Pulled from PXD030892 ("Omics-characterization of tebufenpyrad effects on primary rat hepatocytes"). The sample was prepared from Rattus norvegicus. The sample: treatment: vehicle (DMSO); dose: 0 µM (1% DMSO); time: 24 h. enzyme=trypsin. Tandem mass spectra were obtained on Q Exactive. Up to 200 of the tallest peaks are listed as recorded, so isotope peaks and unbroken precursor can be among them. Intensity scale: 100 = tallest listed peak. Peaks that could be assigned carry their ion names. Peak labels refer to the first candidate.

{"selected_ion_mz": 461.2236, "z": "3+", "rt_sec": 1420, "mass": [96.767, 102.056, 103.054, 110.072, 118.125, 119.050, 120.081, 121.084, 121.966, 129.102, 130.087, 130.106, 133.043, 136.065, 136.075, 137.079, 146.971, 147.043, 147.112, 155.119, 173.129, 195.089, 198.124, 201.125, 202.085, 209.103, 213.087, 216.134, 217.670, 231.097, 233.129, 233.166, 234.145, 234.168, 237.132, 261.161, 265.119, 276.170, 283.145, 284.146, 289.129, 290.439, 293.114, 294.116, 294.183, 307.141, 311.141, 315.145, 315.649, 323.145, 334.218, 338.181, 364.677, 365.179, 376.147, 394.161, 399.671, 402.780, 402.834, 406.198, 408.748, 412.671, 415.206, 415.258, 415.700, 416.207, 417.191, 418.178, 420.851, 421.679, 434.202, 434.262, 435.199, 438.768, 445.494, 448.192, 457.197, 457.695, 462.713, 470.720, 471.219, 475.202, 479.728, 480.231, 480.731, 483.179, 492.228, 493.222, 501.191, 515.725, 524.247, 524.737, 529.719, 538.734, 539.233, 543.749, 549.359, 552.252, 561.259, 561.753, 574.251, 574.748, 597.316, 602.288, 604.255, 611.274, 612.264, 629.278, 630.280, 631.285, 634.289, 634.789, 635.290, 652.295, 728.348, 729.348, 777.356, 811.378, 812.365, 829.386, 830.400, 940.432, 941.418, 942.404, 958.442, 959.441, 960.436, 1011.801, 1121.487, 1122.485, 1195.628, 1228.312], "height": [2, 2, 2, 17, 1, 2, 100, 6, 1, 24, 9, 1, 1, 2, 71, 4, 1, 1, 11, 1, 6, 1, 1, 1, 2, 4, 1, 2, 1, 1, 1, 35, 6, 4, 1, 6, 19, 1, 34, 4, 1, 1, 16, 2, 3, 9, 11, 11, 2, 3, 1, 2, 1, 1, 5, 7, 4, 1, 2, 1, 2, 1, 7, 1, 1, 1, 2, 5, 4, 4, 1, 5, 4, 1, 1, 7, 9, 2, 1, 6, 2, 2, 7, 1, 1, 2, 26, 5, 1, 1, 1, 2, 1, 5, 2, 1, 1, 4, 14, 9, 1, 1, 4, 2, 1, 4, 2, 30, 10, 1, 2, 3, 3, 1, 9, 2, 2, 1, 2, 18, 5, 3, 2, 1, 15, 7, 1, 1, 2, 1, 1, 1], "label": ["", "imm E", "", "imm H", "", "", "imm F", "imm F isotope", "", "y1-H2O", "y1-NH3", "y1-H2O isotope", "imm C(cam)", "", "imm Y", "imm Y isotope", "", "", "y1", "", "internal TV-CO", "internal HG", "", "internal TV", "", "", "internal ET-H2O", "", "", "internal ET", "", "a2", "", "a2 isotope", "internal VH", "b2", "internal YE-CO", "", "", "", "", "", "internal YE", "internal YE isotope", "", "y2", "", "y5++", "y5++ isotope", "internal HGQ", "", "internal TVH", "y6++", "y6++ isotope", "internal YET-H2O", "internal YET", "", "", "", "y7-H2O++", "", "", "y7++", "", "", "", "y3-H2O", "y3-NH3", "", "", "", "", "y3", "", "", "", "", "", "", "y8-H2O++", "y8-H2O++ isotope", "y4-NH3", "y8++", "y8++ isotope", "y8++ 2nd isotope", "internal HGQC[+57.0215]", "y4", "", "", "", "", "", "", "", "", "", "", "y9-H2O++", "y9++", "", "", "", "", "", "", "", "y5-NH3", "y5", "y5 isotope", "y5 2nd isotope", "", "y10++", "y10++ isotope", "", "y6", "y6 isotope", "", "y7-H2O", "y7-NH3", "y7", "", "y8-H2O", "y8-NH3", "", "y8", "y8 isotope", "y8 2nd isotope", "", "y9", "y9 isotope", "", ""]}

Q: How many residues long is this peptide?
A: Residues: 11.

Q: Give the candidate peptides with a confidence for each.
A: IFYETVHGQC[+57.0215]K
Confidence: 0.99
Next best: none found

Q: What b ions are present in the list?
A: b2.